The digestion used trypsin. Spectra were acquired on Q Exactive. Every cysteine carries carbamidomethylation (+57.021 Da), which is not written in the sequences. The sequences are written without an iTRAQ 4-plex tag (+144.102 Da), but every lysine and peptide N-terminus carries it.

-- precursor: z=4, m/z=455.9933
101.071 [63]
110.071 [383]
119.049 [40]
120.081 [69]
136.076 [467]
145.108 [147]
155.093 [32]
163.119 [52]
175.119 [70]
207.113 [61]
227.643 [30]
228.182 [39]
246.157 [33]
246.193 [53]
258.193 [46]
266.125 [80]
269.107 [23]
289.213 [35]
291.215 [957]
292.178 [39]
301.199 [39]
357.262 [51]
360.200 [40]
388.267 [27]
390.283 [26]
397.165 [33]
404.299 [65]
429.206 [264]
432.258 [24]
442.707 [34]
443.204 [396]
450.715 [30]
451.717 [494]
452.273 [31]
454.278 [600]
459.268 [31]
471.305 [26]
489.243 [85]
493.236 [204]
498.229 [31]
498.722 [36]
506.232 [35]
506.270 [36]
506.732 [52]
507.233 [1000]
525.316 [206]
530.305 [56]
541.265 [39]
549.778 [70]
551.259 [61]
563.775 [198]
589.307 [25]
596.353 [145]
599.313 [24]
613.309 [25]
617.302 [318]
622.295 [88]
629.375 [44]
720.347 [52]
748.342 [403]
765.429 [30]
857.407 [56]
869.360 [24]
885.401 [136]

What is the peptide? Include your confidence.
TNEQMHQLVAAYK
ID confidence: confident, 99%

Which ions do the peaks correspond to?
{"imm. Q": 101.071, "imm. H": 110.071, "imm. Y": 136.076, "intact tag": 145.108, "y2++": 227.643, "b1+": 246.157, "int(HQ)": 266.125, "int(MH)": 269.107, "y1+": 291.215, "b2+": 360.200, "int(QMH)": 397.165, "b6++": 443.204, "y2+": 454.278, "b3+": 489.243, "b7-H2O++": 498.229, "b7-NH3++": 498.722, "b7++": 507.233, "y3+": 525.316, "b8++": 563.775, "a4+": 589.307, "y4+": 596.353, "b9++": 613.309, "b4+": 617.302, "a5+": 720.347, "b5+": 748.342, "a6+": 857.407, "b6+": 885.401}

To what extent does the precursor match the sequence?
By calculation the m/z is 455.9946, which means an error of -2.9 ppm.

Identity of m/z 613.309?
mz=613.309; ion=b9++; description=the first 9 residues (TNEQMHQLV), charge 2+

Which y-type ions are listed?
y1, y2, y3 and y4.